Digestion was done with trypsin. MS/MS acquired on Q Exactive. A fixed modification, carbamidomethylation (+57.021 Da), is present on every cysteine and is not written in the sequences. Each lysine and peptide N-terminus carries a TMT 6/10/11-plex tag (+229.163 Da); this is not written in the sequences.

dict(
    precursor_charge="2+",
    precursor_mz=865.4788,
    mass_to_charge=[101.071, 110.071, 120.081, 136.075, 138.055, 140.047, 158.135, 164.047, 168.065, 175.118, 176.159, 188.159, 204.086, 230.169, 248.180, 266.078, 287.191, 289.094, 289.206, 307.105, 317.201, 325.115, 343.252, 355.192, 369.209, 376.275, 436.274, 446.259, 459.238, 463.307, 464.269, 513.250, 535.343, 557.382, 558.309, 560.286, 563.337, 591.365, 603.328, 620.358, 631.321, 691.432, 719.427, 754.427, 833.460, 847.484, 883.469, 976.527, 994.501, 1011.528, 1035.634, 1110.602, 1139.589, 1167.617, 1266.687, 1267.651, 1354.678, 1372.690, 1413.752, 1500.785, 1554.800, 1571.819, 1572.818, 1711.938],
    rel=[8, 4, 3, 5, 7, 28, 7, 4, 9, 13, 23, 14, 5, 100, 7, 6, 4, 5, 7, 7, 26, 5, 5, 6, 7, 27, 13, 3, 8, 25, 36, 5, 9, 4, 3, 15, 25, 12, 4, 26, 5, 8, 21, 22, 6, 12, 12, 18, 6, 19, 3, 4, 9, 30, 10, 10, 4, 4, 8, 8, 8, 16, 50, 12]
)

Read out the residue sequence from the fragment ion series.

Taking the precursor at m/z 865.4788 with its charge of 2+, we get a neutral mass of 1728.943 Da.

y series, C-terminal end first, starting from the mass of water plus a proton (19.018):
y1 376.275: +357.257 = K(+229.16)
y2 463.307: +87.032 = S
y3 591.365: +128.058 = Q
y4 754.427: +163.062 = Y
y5 883.469: +129.042 = E
y6 1011.528: +128.059 = Q
y7 1110.602: +99.074 = V
y8 1167.617: +57.015 = G
y9 1266.687: +99.070 = V
y10 1413.752: +147.065 = F
From the final y ion to the whole peptide (MH+): 316.20 = S with the terminal +229.16

b ladder, read from the N-terminal end, beginning with a proton (1.007):
b1 317.201: +316.194 = S with the terminal +229.16
b2 464.269: +147.068 = F
b3 563.337: +99.068 = V
b4 620.358: +57.021 = G
b5 719.427: +99.069 = V
b6 847.484: +128.057 = Q
b7 976.527: +129.043 = E
b8 1139.589: +163.062 = Y
b9 1267.651: +128.062 = Q
b10 1354.678: +87.027 = S
Whole peptide (MH+, less water) minus the last b ion: 357.26 = K(+229.16)

The peptide that matches is SFVGVQEYQSK, with a calculated mass of 1728.945 Da.

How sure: high
What each peak is:
mz,ion
376.275,y1
463.307,y2
591.365,y3
754.427,y4
883.469,y5
1011.528,y6
1110.602,y7
1167.617,y8
1266.687,y9
1413.752,y10
317.201,b1
464.269,b2
563.337,b3
620.358,b4
719.427,b5
847.484,b6
976.527,b7
1139.589,b8
1267.651,b9
1354.678,b10
994.501,y6-NH3
446.259,b2-H2O
289.206,a1
436.274,a2
535.343,a3
691.432,a5
101.071,imm(Q)
120.081,imm(F)
136.075,imm(Y)
230.169,whole tag